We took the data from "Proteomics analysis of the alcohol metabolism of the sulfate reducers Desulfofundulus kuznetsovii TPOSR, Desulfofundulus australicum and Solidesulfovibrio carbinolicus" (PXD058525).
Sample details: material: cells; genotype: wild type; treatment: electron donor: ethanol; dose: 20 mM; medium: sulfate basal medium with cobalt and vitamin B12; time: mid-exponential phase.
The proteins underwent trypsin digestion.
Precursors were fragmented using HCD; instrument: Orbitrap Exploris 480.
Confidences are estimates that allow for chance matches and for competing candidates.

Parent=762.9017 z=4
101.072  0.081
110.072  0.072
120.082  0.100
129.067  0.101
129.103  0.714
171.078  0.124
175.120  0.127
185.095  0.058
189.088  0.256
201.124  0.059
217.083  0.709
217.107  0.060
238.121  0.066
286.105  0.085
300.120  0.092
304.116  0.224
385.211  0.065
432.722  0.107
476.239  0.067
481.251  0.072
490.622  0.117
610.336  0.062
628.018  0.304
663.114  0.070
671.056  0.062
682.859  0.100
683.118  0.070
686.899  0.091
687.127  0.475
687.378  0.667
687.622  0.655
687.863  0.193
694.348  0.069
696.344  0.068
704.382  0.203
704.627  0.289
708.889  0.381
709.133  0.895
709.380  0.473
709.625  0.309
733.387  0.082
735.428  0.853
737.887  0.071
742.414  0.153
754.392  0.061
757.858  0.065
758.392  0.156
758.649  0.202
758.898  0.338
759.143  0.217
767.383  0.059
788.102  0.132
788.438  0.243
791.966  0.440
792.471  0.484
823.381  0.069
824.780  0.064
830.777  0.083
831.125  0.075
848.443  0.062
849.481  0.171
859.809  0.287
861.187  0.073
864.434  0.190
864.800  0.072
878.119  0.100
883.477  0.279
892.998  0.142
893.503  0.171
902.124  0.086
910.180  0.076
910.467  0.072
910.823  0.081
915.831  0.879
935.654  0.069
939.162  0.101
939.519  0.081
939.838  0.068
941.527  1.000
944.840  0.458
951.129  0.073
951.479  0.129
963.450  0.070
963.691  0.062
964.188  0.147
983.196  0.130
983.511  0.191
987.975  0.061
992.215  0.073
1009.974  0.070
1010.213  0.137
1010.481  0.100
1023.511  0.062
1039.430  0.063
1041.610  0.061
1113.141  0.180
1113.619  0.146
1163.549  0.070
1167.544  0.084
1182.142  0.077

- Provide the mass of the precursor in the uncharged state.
  The m/z less the proton mass (1.00728), all multiplied by 4, is 3047.578 Da.

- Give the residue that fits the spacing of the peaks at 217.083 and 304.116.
  The spacing comes out at 87.033. That corresponds to serine (S), residue mass 87.032.

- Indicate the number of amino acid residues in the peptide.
  It has 28 residues.

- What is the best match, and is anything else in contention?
    TDSPASQHGSAKPSDIPAALRLPVQYWR [very strong]

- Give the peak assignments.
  {"y(1)": 175.120, "y(6)": 848.443, "y(11)^2": 686.899, "y(12)^2": 735.428, "y(12)^3": 490.622, "y(13)^2": 791.966, "y(14)^2": 849.481, "y(15)^2": 892.998, "y(16)^2": 941.527, "y(16)^3": 628.018, "y(20)^3": 742.414, "y(21)^3": 788.102, "y(23)^3": 859.809, "y(24)^3": 883.477, "y(25)^3": 915.831, "y(25)^4": 687.127, "y(26)^3": 944.840, "b(2)": 217.083, "b(3)": 304.116, "b(12)": 1167.544, "b(3)-H2O": 286.105, "a(2)": 189.088, "p-H2O^4": 758.392, "p-NH3^4": 758.649, "int. DSP": 300.120, "imm. Q": 101.072, "imm. H": 110.072, "y(25)^4+i": 687.378, "p-NH3^4+i": 758.898, "p-NH3^4+2i": 759.143, "y(21)^3+i": 788.438, "y(13)^2+i": 792.471, "y(15)^2+i": 893.503}